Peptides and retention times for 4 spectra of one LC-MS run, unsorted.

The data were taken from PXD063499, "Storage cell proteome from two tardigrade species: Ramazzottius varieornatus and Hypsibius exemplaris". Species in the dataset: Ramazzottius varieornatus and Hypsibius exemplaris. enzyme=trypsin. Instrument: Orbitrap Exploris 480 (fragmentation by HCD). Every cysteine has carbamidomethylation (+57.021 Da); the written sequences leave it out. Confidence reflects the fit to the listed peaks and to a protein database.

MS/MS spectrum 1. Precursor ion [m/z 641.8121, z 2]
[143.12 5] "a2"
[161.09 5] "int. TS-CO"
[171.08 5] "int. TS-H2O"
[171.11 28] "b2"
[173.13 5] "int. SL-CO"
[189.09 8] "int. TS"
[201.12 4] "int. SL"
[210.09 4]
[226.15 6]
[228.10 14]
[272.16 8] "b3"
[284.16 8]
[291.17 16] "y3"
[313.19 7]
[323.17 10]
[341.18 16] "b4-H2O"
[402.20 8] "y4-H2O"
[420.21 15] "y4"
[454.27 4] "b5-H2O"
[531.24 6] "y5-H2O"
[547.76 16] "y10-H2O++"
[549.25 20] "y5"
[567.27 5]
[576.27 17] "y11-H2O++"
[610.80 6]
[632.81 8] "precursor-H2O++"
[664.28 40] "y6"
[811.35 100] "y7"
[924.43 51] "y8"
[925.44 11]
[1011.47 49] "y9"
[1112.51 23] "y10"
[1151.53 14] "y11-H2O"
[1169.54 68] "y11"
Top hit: IGTSLFDEEGSK - confident
Retention time: 68.6 min

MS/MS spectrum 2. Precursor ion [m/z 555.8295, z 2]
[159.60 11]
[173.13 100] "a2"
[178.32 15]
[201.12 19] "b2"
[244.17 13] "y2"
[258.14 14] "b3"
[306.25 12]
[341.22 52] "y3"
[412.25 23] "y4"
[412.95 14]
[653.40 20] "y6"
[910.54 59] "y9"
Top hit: SLGSILQAPPK - confident
Retention time: 69.9 min

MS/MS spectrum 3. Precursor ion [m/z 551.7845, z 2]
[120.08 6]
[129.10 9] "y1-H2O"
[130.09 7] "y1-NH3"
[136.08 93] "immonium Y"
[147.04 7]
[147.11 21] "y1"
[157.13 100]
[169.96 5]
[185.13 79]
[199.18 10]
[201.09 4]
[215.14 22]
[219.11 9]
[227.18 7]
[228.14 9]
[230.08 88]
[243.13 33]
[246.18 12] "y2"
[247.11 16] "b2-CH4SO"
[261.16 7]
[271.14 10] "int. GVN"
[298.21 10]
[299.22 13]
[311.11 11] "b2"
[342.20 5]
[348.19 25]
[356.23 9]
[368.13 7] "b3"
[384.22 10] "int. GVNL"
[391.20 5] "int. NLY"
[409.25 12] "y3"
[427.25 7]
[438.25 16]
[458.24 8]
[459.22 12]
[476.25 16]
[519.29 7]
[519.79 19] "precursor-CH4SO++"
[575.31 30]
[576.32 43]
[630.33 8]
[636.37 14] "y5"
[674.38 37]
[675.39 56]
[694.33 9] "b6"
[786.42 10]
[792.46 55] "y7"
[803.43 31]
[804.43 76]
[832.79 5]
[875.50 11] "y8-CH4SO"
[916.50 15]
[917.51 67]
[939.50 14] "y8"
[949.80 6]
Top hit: YM(ox)GVNLYVK - confident
Probable second peptide in the scan: ALLEVVQSGGK [z=2] - b2 185.13, y3 261.16, b3 298.21, y4 348.19, b4 427.25, y5 476.25, y6 575.31, y7 674.38, y8 803.43
Retention time: 63.7 min

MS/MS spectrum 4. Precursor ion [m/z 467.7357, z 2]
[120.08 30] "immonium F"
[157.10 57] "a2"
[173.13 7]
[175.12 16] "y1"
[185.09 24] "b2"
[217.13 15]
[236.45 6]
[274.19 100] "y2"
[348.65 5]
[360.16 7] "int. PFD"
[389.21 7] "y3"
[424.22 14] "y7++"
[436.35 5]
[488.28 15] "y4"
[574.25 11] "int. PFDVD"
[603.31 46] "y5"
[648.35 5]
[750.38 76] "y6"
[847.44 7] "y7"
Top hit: SPFDVDVR - confident
Retention time: 66.1 min